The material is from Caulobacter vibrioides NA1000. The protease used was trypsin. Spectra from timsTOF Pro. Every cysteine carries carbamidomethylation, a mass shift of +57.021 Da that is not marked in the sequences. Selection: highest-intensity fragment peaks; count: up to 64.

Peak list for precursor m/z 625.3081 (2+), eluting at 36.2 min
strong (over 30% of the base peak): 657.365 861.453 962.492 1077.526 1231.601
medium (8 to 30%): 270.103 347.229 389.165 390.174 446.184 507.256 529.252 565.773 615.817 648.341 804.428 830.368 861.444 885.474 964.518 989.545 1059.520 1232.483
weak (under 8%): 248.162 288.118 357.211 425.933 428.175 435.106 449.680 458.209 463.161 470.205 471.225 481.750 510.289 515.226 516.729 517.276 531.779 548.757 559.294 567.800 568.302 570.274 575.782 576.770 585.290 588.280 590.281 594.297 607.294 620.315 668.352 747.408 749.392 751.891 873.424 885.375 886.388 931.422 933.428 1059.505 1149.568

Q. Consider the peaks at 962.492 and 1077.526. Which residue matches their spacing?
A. Difference 115.034, in line with aspartate (D) (residue mass 115.027).

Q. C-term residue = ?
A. Lysine, i.e. K.

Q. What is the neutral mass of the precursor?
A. Multiplying (m/z − 1.00728) by 2 gives a neutral mass of 1248.602 Da.

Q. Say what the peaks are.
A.
248.162: y2
347.229: y3
510.289: y4
657.365: y5
804.428: y6
861.453: y7
962.492: y8
481.750: y8++
1077.526: y9
288.118: b3
389.165: b4
446.184: b5
1059.520: y9-H2O
565.773: y10-H2O++
428.175: b5-H2O
885.375: b8-H2O
458.209: int(FFY)
515.226: int(GFFY)

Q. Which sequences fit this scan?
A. TADTGFFYVTK
P(correct): 0.99

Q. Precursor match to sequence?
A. The calculated m/z equals 625.3086; accordingly, the error equals -0.8 ppm.

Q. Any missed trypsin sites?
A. It has none.

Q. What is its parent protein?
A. Large ribosomal subunit protein bL33 (rpmG, B8GZL9), residues 14 to 24.